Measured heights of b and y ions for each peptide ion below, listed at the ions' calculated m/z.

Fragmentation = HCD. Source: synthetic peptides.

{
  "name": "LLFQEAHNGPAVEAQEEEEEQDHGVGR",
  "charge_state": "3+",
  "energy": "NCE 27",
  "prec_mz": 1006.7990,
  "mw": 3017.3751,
  "productMz": [175.119,227.175,232.140,263.148,331.209,374.244,384.691,388.230,449.212,502.302,513.734,525.289,554.283,578.255,589.801,631.345,639.336,640.316,642.776,702.382,703.857,707.297,739.375,768.375,771.327,803.405,806.845,839.441,867.926,871.367,897.417,920.901,953.484,996.969,1004.946,1010.505,1026.460,1033.457,1061.490,1090.478,1126.011,1155.503,1159.007,1178.595,1190.040,1194.526,1259.047,1277.664,1284.545,1316.083,1323.077,1344.594,1394.128,1396.611,1406.706,1413.588,1477.743,1541.646,1605.802,1612.683,1734.845,1741.726,1992.930],
  "relInt": [16.8,51.5,77.2,23.0,25.2,12.0,10.8,100.0,17.9,11.4,27.5,98.6,7.4,26.8,42.9,29.4,27.8,55.3,36.5,22.4,53.7,33.3,20.5,43.8,22.9,16.0,66.9,43.5,32.9,47.4,54.4,26.7,64.1,14.0,31.2,40.6,50.6,97.6,7.9,86.9,11.7,58.5,95.4,40.7,4.8,76.1,37.8,56.5,59.3,30.7,13.8,14.1,28.6,33.2,44.4,46.4,32.4,23.3,11.3,20.6,10.0,17.1,7.0],
  "ion": ["y(1)","b(2)","y(2)","y(5)^2","y(3)","b(3)","y(7)^2","y(4)","y(8)^2","b(4)","y(9)^2","y(5)","b(10)^2","y(10)^2","b(11)^2","b(5)","b(12)^2","y(6)","y(11)^2","b(6)","b(13)^2","y(12)^2","b(14)^2","y(7)","y(13)^2","b(15)^2","y(14)^2","b(7)","b(16)^2","y(15)^2","y(8)","y(16)^2","b(8)","b(18)^2","y(18)^2","b(9)","y(9)","y(19)^2","b(19)^2","y(20)^2","b(20)^2","y(10)","y(21)^2","b(11)","b(21)^2","y(22)^2","y(23)^2","b(12)","y(11)","b(23)^2","y(24)^2","b(24)^2","b(25)^2","y(25)^2","b(13)","y(12)","b(14)","y(13)","b(15)","y(14)","b(16)","y(15)","b(18)"]
}

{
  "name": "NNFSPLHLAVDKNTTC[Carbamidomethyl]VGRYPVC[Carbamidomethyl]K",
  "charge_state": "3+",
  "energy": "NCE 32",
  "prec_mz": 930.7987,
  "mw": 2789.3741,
  "productMz": [136.075,147.113,229.093,307.143,376.162,463.194,503.265,560.246,666.328,727.848,791.895,810.389,822.429,879.451,898.943,923.473,934.461,978.519,991.003,994.510,1059.533,1138.550,1164.601,1208.117,1208.606,1239.597,1340.645,1454.688,1812.870],
  "relInt": [10.8,17.9,100.0,49.1,46.6,11.2,13.9,7.2,7.2,6.7,20.6,14.2,9.9,23.3,11.1,12.5,21.9,14.0,13.0,10.1,16.7,19.9,33.2,21.2,43.3,21.3,17.2,14.3,6.9],
  "ion": ["imm(Y)","y(1)","b(2)","y(2)","b(3)","b(4)","y(4)","b(5)","y(5)","y(12)^2","y(13)^2","b(7)","y(6)","y(7)","y(15)^2","b(8)","y(16)^2","y(8)","y(17)^2","b(9)","y(18)^2","y(9)","y(20)^2","y(21)^2","b(11)","y(10)","y(11)","y(12)","b(16)"]
}

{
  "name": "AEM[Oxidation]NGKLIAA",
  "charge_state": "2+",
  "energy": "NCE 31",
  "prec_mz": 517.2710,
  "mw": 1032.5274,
  "productMz": [161.092,201.087,274.176,348.122,380.687,417.231,437.229,462.165,481.752,515.355,519.187,572.377,647.282,686.420,760.366,833.455,873.450,944.487],
  "relInt": [100.0,45.2,5.0,18.3,11.9,5.5,10.0,4.8,3.1,3.1,11.5,15.6,26.3,19.9,95.8,25.0,52.8,6.2],
  "ion": ["y(2)","b(2)","y(3)","b(3)","b(7)^2","y(8)^2","b(8)^2","b(4)","y(9)^2","y(5)","b(5)","y(6)","b(6)","y(7)","b(7)","y(8)","b(8)","b(9)"]
}

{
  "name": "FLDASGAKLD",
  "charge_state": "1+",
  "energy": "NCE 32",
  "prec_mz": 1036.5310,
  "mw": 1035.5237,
  "productMz": [247.129,261.160,375.224,376.187,446.261,447.224,503.282,534.256,590.314,591.277,661.352,662.314,776.378,790.409,889.463,903.493],
  "relInt": [4.2,16.7,83.8,58.1,21.8,24.2,34.5,15.7,34.3,29.9,36.9,49.2,21.9,33.6,5.6,100.0],
  "ion": ["y(2)","b(2)","y(3)","b(3)","y(4)","b(4)","y(5)","b(5)","y(6)","b(6)","y(7)","b(7)","y(8)","b(8)","y(9)","b(9)"]
}

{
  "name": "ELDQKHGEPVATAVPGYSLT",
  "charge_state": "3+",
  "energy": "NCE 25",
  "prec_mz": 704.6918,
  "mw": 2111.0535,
  "productMz": [120.066,233.150,243.134,320.182,469.222,483.245,486.219,517.749,567.283,602.801,614.314,637.319,653.325,688.844,736.388,738.378,786.904,815.415,896.947,908.472,937.437,940.463,997.005,1133.559,1204.596,1305.643,1376.680,1475.749],
  "relInt": [9.2,13.0,2.5,1.8,2.5,0.7,2.2,1.2,5.4,8.7,0.7,34.1,9.3,48.0,1.4,100.0,1.0,16.2,9.2,1.0,8.3,22.7,2.3,2.9,2.1,1.0,2.6,18.5],
  "ion": ["y(1)","y(2)","b(2)","y(3)","b(8)^2","y(4)","b(4)","b(9)^2","b(10)^2","b(11)^2","b(5)","y(6)","b(12)^2","b(13)^2","y(7)","b(14)^2","b(15)^2","b(16)^2","b(17)^2","y(9)","b(8)","b(18)^2","b(19)^2","b(10)","b(11)","b(12)","b(13)","b(14)"]
}

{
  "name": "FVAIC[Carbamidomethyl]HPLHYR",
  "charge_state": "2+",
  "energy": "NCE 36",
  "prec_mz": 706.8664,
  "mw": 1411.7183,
  "productMz": [175.119,247.144,318.181,338.182,343.193,411.722,431.265,475.241,491.737,548.279,583.798,588.325,633.332,685.378,728.355,822.437,982.468,1075.551,1095.552,1166.589],
  "relInt": [23.8,57.7,41.8,8.9,3.2,7.6,4.3,13.4,10.0,3.6,11.6,5.4,3.8,100.0,3.6,35.2,56.4,2.2,15.8,32.8],
  "ion": ["y(1)","b(2)","b(3)","y(2)","y(5)^2","y(6)^2","b(4)","y(3)","y(7)^2","y(8)^2","y(9)^2","y(4)","y(10)^2","y(5)","b(6)","y(6)","y(7)","b(9)","y(8)","y(9)"]
}

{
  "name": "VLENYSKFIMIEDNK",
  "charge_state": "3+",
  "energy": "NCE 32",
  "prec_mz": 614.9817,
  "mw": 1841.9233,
  "productMz": [147.113,213.160,261.156,342.202,376.183,491.256,505.225,569.302,612.818,613.318,618.309,619.309,694.350,706.341,749.350,751.371,815.893,834.436,862.434,872.435,981.504,1009.502,1094.588,1137.597,1224.629,1225.629,1387.693],
  "relInt": [35.0,96.7,85.1,6.8,33.6,2.8,56.4,5.9,9.9,6.8,62.5,17.7,14.4,3.6,100.0,46.9,87.3,10.4,36.5,48.7,24.5,49.2,8.1,12.7,22.0,11.3,6.0],
  "ion": ["y(1)","b(2)","y(2)","b(3)","y(3)","b(8)^2","y(4)","y(9)^2","y(10)^2","b(10)^2","y(5)","b(5)","y(11)^2","b(6)","y(6)","y(12)^2","y(13)^2","b(7)","y(7)","y(14)^2","b(8)","y(8)","b(9)","y(9)","y(10)","b(10)","y(11)"]
}

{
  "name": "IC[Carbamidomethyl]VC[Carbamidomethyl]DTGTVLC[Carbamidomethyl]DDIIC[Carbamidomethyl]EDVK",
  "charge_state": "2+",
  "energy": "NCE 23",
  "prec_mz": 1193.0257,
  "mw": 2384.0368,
  "productMz": [147.113,246.181,274.122,361.208,373.190,490.251,533.221,648.248,650.281,749.296,763.365,806.317,876.450,907.365,991.477,1006.433,1006.934,1056.468,1106.503,1119.517,1136.484,1266.534,1279.548,1379.618,1478.687,1579.734,1622.686,1636.756,1735.770],
  "relInt": [3.8,19.0,22.1,18.9,21.1,15.0,12.5,27.9,70.1,17.5,39.5,5.5,12.4,15.6,9.5,65.2,14.9,36.3,26.3,39.6,10.3,60.5,6.4,100.0,27.6,6.3,12.4,17.0,4.9],
  "ion": ["y(1)","y(2)","b(2)","y(3)","b(3)","y(4)","b(4)","b(5)","y(5)","b(6)","y(6)","b(7)","y(7)","b(8)","y(8)","b(9)","y(17)^2","y(18)^2","y(9)","b(10)","y(19)^2","y(10)","b(11)","y(11)","y(12)","y(13)","b(14)","y(14)","b(15)"]
}

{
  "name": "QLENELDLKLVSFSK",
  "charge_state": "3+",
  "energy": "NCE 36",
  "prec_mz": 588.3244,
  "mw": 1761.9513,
  "productMz": [147.113,234.145,242.150,381.213,404.750,461.292,468.245,518.805,567.314,575.348,639.869,680.398,696.890,808.493,921.577,1036.604,1149.688],
  "relInt": [28.4,52.5,7.8,22.0,18.3,17.8,64.1,8.8,52.1,18.4,11.2,100.0,17.5,41.6,17.1,25.3,9.8],
  "ion": ["y(1)","y(2)","b(2)","y(3)","y(7)^2","y(8)^2","y(4)","y(9)^2","y(5)","y(10)^2","y(11)^2","y(6)","y(12)^2","y(7)","y(8)","y(9)","y(10)"]
}

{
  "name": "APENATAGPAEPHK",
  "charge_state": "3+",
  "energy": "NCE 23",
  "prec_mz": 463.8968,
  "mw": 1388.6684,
  "productMz": [147.113,169.097,191.116,284.172,298.140,339.682,368.193,381.224,403.711,412.183,454.235,483.220,489.754,510.267,546.775,581.304,584.267,611.297,622.289,655.305,659.823,678.357,712.326,735.378,806.416,880.416,907.463],
  "relInt": [8.1,19.0,2.3,4.4,9.6,100.0,77.4,29.7,21.7,7.7,12.3,16.6,8.4,15.6,16.5,26.0,18.2,42.1,10.3,14.7,25.2,42.6,36.5,23.5,11.9,3.2,3.2],
  "ion": ["y(1)","b(2)","y(3)^2","y(2)","b(3)","y(6)^2","y(7)^2","y(3)","y(8)^2","b(4)","y(9)^2","b(5)","y(10)^2","y(4)","y(11)^2","y(5)","b(6)","y(12)^2","b(13)^2","b(7)","y(13)^2","y(6)","b(8)","y(7)","y(8)","b(10)","y(9)"]
}

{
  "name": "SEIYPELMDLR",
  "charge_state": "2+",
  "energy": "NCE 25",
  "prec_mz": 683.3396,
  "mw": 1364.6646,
  "productMz": [175.119,217.082,288.203,330.166,403.230,437.229,493.229,518.760,534.270,575.302,590.282,647.354,776.397,832.409,873.450,1036.513,1149.597],
  "relInt": [2.4,25.8,6.6,45.5,1.5,19.8,11.7,17.3,2.7,0.7,0.4,3.3,3.4,1.2,100.0,30.6,10.3],
  "ion": ["y(1)","b(2)","y(2)","b(3)","y(3)","y(7)^2","b(4)","y(8)^2","y(4)","y(9)^2","b(5)","y(5)","y(6)","b(7)","y(7)","y(8)","y(9)"]
}

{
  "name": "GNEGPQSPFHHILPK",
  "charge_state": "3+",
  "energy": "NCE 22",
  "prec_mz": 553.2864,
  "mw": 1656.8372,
  "productMz": [147.113,172.072,244.166,301.114,358.136,494.790,538.306,602.335,650.862,679.372,707.847,743.894],
  "relInt": [4.9,29.0,14.3,16.1,4.3,8.7,16.8,5.7,72.2,100.0,4.5,54.6],
  "ion": ["y(1)","b(2)","y(2)","b(3)","b(4)","y(8)^2","y(9)^2","y(10)^2","y(11)^2","y(12)^2","b(13)^2","y(13)^2"]
}